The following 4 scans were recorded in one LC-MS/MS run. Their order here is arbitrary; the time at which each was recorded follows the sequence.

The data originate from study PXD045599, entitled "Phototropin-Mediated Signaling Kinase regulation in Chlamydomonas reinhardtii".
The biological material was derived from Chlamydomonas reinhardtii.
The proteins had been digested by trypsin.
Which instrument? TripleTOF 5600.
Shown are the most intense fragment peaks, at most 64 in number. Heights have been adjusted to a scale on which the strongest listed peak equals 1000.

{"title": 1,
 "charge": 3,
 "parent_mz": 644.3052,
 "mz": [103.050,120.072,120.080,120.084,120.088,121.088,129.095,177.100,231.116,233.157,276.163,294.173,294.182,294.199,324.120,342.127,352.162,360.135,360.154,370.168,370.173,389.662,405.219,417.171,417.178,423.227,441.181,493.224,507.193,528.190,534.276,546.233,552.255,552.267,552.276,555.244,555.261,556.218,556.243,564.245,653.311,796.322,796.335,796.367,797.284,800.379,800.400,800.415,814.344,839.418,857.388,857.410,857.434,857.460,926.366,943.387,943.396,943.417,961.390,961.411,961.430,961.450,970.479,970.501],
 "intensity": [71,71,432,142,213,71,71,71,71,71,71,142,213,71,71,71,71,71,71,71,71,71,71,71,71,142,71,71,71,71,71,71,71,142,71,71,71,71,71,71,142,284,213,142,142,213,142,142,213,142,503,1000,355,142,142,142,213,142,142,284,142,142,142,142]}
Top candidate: NPGSQADGSFLGFTEEFK
How sure: 99%
Peak annotations: 857.41 = y7, 120.08 = imm(F), 796.32 = b9-H2O, 961.41 = b10, 294.18 = y2, 800.38 = y6, 814.34 = b9, 423.23 = y3, 552.27 = y4, 653.31 = y5, 943.39 = b10-H2O, 970.48 = y8, 370.17 = internal-PGSQ, 405.22 = y3-H2O, 555.24 = b6
RT (min): 83.4

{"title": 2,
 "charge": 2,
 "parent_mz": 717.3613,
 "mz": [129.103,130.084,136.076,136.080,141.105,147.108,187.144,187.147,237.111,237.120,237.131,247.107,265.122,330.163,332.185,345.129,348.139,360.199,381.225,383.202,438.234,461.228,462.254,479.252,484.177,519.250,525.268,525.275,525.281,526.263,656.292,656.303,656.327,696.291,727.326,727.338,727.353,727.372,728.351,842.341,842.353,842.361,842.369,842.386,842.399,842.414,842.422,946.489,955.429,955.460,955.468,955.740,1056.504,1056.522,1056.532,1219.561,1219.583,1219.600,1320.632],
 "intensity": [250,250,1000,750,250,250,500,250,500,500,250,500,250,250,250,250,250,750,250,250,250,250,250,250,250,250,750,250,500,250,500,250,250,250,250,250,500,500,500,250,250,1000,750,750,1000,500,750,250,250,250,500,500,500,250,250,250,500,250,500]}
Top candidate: LTYTLDAMSGSFK
How sure: 99%
Peak annotations: 136.08 = imm(Y), 525.27 = y5, 842.37 = y8, 187.14 = a2, 1056.50 = y10, 1320.63 = y12, 129.10 = y1-H2O, 330.16 = internal-TLD, 438.23 = y4, 479.25 = b4, 656.30 = y6, 727.34 = y7, 955.46 = y9, 1219.56 = y11
RT (min): 74.1

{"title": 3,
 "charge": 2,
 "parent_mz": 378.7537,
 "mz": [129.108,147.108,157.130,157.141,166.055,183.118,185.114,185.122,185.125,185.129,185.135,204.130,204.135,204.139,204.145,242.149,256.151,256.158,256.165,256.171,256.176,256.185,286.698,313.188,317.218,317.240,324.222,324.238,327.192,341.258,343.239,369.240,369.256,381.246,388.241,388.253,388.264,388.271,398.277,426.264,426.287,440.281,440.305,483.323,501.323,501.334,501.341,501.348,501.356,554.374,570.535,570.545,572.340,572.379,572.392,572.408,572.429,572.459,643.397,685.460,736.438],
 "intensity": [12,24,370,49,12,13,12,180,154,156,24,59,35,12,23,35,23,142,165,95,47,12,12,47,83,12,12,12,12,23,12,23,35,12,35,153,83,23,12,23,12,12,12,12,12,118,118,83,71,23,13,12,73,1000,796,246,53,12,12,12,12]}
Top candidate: AIALALGK
How sure: 99%
Peak annotations: 572.38 = y6, 157.13 = a2, 256.17 = b3, 185.13 = b2, 388.25 = y4, 501.34 = y5, 317.22 = y3, 204.14 = y2, 242.15 = internal-ALG, 369.26 = b4, 341.26 = a4, 343.24 = y7++, 440.28 = b5, 685.46 = y7
RT (min): 58.8

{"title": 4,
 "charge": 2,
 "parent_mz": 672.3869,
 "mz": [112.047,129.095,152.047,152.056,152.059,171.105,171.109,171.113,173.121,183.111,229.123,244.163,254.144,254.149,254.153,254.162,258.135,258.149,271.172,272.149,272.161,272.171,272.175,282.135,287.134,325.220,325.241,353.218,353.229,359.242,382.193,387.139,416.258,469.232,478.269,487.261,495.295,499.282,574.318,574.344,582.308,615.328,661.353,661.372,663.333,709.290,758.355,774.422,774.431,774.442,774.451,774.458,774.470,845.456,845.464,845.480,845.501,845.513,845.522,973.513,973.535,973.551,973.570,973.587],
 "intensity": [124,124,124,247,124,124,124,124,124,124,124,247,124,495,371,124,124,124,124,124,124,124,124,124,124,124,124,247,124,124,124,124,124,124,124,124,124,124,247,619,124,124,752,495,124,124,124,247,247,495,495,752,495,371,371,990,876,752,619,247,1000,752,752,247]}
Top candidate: VATVQALSGTGALR
How sure: 99%
Peak annotations: 973.54 = y10, 845.48 = y9, 254.15 = b3-H2O, 661.37 = y7, 774.45 = y8, 244.16 = a3, 353.22 = b4-H2O, 171.11 = b2, 271.17 = y2-NH3, 272.16 = b3, 287.13 = internal-GTGA, 359.24 = y3, 416.26 = y4, 478.27 = y10-H2O++, 499.28 = b5
RT (min): 60.4